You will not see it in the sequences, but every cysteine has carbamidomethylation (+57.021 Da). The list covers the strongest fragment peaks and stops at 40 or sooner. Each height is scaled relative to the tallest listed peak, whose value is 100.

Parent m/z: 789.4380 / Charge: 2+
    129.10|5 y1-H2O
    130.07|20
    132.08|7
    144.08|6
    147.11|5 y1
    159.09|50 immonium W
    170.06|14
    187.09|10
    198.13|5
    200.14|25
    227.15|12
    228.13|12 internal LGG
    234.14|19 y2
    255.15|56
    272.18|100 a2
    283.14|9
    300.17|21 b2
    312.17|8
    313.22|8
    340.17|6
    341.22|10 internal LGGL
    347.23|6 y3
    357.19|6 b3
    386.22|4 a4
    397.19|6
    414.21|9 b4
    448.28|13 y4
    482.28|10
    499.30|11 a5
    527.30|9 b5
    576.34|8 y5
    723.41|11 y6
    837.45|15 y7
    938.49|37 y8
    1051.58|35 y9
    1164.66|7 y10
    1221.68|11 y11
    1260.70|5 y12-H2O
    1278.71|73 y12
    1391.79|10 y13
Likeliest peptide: WLGGLLTNFQTISK
How sure: near certain, 99%
Modified residues: none
Chemical formula: C74H116N18O20
Explained intensity: 71%
Observed mass: 1576.861 Da
Stretches of unproven order: none

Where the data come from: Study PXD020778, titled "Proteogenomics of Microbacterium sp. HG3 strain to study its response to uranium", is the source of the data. Organism: Microbacterium sp. The sample: strain: HG3. The peptides result from digestion with trypsin. Instrument | Q Exactive HF.